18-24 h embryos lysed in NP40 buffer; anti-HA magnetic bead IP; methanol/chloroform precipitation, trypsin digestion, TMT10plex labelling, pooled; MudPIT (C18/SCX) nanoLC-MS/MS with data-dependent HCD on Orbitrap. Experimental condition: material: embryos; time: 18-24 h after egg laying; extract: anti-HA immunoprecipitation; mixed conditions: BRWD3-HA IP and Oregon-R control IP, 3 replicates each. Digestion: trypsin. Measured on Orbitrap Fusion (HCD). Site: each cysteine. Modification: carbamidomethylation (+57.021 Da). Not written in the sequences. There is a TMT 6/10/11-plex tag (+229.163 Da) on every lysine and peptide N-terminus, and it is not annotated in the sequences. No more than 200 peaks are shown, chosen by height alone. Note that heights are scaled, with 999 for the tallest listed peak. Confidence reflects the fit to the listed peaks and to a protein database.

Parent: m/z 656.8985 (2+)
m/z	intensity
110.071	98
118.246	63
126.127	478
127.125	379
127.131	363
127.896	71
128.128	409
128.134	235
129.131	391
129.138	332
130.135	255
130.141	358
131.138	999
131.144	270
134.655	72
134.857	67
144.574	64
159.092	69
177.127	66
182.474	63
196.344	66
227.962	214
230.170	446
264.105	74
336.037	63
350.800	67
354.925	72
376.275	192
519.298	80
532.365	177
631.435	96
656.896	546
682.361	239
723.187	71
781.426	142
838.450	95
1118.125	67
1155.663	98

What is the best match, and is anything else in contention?
STTYVGVK - 99%

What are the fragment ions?
reporter 131.138, precursor²⁺ 656.896, reporter 126.127, intact tag 230.170, reporter 128.128, reporter 129.131, reporter 127.125, reporter 127.131, reporter 130.141, reporter 129.138, reporter 131.144, reporter 130.135, b4 682.361, reporter 128.134, y1 376.275, y3 532.365, b5 781.426, y4 631.435, b6 838.450, b3 519.298

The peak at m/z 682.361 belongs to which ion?
The peak at m/z 682.361 is assigned to b4, which represents the first 4 residues (STTY), charge 1+.

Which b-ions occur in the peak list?
b3, b4, b5 and b6.

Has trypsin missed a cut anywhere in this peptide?
No site was missed.

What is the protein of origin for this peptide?
Copper transport protein ATOX1 (Atox1, M9PD88), residues 63 to 70.